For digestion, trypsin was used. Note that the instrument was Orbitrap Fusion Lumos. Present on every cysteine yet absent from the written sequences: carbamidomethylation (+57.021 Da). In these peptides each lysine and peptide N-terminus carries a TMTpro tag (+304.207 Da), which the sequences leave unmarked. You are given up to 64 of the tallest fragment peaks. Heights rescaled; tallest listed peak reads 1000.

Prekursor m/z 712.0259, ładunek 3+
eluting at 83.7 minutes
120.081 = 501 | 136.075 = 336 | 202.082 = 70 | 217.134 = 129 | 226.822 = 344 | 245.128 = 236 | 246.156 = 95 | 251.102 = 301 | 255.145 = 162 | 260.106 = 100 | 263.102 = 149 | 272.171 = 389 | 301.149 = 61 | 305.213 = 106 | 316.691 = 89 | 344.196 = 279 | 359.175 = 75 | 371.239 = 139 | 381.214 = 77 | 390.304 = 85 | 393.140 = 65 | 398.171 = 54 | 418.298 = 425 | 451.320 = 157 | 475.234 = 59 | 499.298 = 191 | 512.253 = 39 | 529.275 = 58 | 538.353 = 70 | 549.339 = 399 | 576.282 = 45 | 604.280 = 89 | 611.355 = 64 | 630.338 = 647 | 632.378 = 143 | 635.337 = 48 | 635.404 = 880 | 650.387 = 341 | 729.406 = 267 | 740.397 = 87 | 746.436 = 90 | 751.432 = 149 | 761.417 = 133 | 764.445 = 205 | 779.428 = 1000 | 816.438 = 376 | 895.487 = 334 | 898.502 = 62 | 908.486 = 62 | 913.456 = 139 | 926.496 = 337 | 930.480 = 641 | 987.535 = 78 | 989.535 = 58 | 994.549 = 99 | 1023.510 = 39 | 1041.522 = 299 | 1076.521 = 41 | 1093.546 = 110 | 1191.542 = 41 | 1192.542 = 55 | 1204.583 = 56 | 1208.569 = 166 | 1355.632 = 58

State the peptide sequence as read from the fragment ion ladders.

Converting the precursor at m/z 712.0259 (3+) to neutral mass gives 2133.056 Da.

y ladder, read from the C-terminal end, beginning with water plus a proton (19.018):
y2 272.171: +253.153 = a mass that would fit P + R
y3 371.239: +99.068 = V
y4 499.298: +128.059 = Q
y5 630.338: +131.040 = M
y6 729.406: +99.068 = V
y7 816.438: +87.032 = S
y8 930.480: +114.042 = N
y9 1093.546: +163.066 = Y
y10 1208.569: +115.023 = perhaps D
y11 1355.632: +147.063 = F
Last y ion to whole peptide (MH+): 778.43 = a stretch of undetermined residues

b series, N-terminal residue first, counted from a proton (1.007):
b1 418.298: +417.291 = L/I with the terminal +304.21
b2 549.339: +131.041 = M
b3 650.387: +101.048 = T
b4 779.428: +129.041 = E
b5 926.496: +147.068 = F
b6 1041.522: +115.026 = perhaps D
b7 1204.583: +163.061 = Y

That gives LMTEF{115.026}YNSVMQV{253.153}; these steps do not settle the rest. Any L could be I.

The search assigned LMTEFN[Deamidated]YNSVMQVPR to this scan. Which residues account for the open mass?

N[Deamidated] accounts for the 115.026 gap (calc. 115.027).
PR accounts for the 253.153 gap (calc. 253.154).
Calculated mass 2133.056 Da; observed 2133.056 Da.

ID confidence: 0.99
Matched peaks: F immonium 120.081, Y immonium 136.075, int(NS) 202.082, y2-NH3 255.145, int(MQ) 260.106, int(FN[Deamidated]) 263.102, y2 272.171, int(NSV) 301.149, whole tag 305.213, int(VMQ) 359.175, y3 371.239, a1 390.304, int(N[Deamidated]YN) 393.140, b1 418.298, y4 499.298, b2 549.339, y5 630.338, b3-H2O 632.378, b3 650.387, y6 729.406, a4 751.432, b4-H2O 761.417, b4 779.428, y7 816.438, a5 898.502, b5-H2O 908.486, y8-NH3 913.456, b5 926.496, y8 930.480, b6-H2O 1023.510, b6 1041.522, y9-NH3 1076.521, y9 1093.546, y10-NH3 1191.542, y10-NH3 isotope 1192.542, b7 1204.583, y10 1208.569, y11 1355.632